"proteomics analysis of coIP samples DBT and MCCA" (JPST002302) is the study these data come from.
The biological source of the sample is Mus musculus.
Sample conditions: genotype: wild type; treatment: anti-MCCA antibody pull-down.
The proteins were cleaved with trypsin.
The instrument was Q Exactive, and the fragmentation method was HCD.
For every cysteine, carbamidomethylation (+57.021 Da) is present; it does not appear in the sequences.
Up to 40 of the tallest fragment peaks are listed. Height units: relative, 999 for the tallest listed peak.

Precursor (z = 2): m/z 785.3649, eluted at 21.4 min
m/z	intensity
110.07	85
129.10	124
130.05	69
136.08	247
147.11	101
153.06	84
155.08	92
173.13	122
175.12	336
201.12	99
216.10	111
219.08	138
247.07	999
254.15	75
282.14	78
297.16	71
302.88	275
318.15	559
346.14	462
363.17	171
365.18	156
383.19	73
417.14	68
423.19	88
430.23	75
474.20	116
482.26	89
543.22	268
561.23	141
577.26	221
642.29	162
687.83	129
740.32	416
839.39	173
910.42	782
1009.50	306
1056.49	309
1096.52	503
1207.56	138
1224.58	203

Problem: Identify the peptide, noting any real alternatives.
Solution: [+42.0106]-M[+15.9949]GVQSVAVYSEADR, firm, 99%

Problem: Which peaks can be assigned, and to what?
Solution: Y immonium at 136.08, y1 at 175.12, int. QS at 216.10, a2 at 219.08, b2 at 247.07, b3-CH4SO at 282.14, a3 at 318.15, b3 at 346.14, b4 at 474.20, b5-H2O at 543.22, b5 at 561.23, y5 at 577.26, b6-H2O at 642.29, y6 at 740.32, y7 at 839.39, y8 at 910.42, y9 at 1009.50, y10 at 1096.52, y11-NH3 at 1207.56, y11 at 1224.58

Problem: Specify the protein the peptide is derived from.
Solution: Methylcrotonoyl-CoA carboxylase subunit alpha, mitochondrial (Mccc1, Q99MR8), residues 67 to 80.